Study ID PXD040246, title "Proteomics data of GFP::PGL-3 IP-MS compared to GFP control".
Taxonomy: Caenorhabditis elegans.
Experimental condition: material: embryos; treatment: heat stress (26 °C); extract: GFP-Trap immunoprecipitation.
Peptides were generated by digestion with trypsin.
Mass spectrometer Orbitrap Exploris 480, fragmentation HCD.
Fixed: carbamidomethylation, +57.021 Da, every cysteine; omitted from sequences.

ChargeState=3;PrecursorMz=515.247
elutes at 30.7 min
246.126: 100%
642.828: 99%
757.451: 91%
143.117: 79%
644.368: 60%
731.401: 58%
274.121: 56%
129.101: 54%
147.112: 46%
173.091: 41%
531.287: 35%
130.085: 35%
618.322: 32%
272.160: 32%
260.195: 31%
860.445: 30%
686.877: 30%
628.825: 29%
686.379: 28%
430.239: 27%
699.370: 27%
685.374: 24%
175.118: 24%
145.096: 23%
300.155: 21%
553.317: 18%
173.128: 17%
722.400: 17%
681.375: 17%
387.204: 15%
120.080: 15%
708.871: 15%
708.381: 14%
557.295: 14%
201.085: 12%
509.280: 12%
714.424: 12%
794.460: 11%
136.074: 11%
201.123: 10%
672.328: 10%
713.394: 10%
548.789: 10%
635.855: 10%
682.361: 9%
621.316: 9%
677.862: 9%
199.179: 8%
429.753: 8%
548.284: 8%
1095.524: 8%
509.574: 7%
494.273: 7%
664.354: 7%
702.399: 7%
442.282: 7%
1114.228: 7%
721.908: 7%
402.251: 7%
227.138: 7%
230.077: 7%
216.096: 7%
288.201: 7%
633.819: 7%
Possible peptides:
1) AETM(ox)DWIQHQIR (fairly high)
Mods: oxidation on M4; Theoretical neutral mass: 1542.7249 Da; Matched intensity: 11%; Backbone bonds with an ion: 7 of 11; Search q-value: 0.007; Organism: Caenorhabditis elegans; Order taken from the database: A1-E2, T3-M4, D5-W6, H9-Q10
Interpreted peaks:
173.09 a2
175.12 y1
201.09 b2
288.20 y2
509.57 p-17^3+
548.28 y8^2+
548.79 y8^2+ isotope
553.32 y4
664.35 y5-17
672.33 y10^2+
681.38 y5
794.46 y6